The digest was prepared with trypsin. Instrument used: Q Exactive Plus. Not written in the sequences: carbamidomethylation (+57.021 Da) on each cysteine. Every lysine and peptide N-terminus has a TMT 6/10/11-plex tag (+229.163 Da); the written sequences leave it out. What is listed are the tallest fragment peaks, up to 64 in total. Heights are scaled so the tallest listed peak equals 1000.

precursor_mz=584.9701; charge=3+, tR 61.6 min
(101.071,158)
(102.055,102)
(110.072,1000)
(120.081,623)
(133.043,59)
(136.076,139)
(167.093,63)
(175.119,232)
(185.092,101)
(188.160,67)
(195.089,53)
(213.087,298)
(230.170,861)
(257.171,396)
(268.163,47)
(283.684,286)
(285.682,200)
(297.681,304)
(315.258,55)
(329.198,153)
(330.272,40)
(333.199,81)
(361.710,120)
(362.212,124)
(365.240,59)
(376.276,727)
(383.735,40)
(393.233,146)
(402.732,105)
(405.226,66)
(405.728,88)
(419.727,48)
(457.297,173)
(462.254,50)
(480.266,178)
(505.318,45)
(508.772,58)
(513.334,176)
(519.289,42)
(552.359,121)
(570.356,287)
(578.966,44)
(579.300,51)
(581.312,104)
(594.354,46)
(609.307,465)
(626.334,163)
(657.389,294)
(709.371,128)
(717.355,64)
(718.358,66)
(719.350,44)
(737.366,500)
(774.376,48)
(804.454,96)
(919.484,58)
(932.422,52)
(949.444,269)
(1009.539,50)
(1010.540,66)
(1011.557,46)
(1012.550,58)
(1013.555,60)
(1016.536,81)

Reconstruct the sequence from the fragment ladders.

The precursor m/z of 584.9701 at charge 3+ translates to a neutral mass of 1751.888 Da.

Starting from water plus a proton (19.018), the y series reads from the C-terminus:
y1 376.276: +357.258 = K(+229.16)
y2 513.334: +137.058 = H
y3 570.356: +57.022 = G
y4 657.389: +87.033 = S
y5 804.454: +147.065 = F
y6 919.484: +115.030 = D
y7 1016.536: +97.052 = P
Last y ion to whole peptide (MH+): 736.36 = an unresolved gap

b series, read from the N-terminus, beginning at a proton (1.007):
b1 393.233: +392.226 = Y with the terminal +229.16
b2 480.266: +87.033 = S
b3 609.307: +129.041 = E
b4 737.366: +128.059 = Q
b6 949.444: +212.078 = a gap that fits D + P (order open)

The matched peptide reads YSEQPDFSGHK and has a calculated mass of 1751.888 Da.

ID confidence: 99%
Ions assigned:
Imm-Q: 101.071
Imm-E: 102.055
Imm-H: 110.072
Imm-F: 120.081
Imm-Y: 136.076
internal-GH-CO: 167.093
internal-PD-CO: 185.092
internal-GH: 195.089
internal-PD: 213.087
cleaved tag: 230.170
y2++: 257.171
y3++: 285.682
y4++: 329.198
a1: 365.240
y1: 376.276
b1: 393.233
y5++: 402.732
b2-H2O: 462.254
b2: 480.266
y7++: 508.772
y2: 513.334
y3: 570.356
precursor-H2O+++: 578.966
precursor-NH3+++: 579.300
a3: 581.312
b3: 609.307
y4: 657.389
a4: 709.371
b4-H2O: 719.350
b4: 737.366
y5: 804.454
y6: 919.484
b6-NH3: 932.422
b6: 949.444
y7: 1016.536